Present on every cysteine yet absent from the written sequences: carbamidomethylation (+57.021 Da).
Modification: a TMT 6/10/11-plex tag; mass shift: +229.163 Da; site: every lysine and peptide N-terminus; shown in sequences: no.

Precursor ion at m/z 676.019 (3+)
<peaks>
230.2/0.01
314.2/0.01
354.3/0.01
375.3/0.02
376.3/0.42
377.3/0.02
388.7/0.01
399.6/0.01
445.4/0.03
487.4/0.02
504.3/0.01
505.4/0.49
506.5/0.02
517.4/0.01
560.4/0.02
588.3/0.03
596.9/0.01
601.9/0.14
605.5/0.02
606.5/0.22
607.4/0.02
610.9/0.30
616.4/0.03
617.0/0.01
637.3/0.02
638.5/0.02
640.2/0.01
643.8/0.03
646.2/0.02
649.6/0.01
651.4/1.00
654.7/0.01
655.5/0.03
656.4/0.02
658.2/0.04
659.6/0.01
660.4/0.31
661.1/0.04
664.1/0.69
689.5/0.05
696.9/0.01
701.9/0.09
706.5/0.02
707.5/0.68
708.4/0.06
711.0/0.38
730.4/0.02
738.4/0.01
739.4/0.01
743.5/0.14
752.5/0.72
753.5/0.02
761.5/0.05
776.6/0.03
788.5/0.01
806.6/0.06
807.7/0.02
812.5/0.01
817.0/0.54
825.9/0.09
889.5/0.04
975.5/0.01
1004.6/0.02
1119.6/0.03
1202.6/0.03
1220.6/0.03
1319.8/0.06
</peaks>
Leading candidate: ASEVCLDDTVTTEK
Match confidence: 99%
PTMs: only the fixed ones
Molecular formula: C79[13C]8H146N18[15N]2O32S
Monoisotopic mass: 2025.0342 Da
Cleavages seen: 10 of 13
Organism: Homo sapiens
Neutral mass: 2025.035 Da
Order taken from the database: A1-V4
Matched peaks: b10-H2O^2+ at 651.4; b12-H2O^2+ at 752.5; y4 at 707.5; b13-H2O^2+ at 817.0; y2 at 505.4; y1 at 376.3; b11^2+ at 711.0; b10^2+ at 660.4; b9^2+ at 610.9; y3 at 606.5; b9-H2O^2+ at 601.9; b11-H2O^2+ at 701.9; b13^2+ at 825.9; b10 at 1319.8; y4 13C at 708.4; y5 at 806.6; b12^2+ at 761.5; y4-H2O at 689.5; b6 at 889.5; b5 at 776.6; b9-H2O at 1202.6; b4 at 616.4; b8 at 1119.6; b9 at 1220.6; y1 13C at 377.3; y5 13C at 807.7; y2 13C at 506.5; b7 at 1004.6; y3 13C at 607.4

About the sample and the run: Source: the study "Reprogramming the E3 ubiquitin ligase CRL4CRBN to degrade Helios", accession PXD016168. Species of origin: Homo sapiens. For digestion, trypsin was used. The fragmentation method was CID, and the measurements were made on Orbitrap Fusion Lumos. Fragment m/z values are accurate only to about 0.5.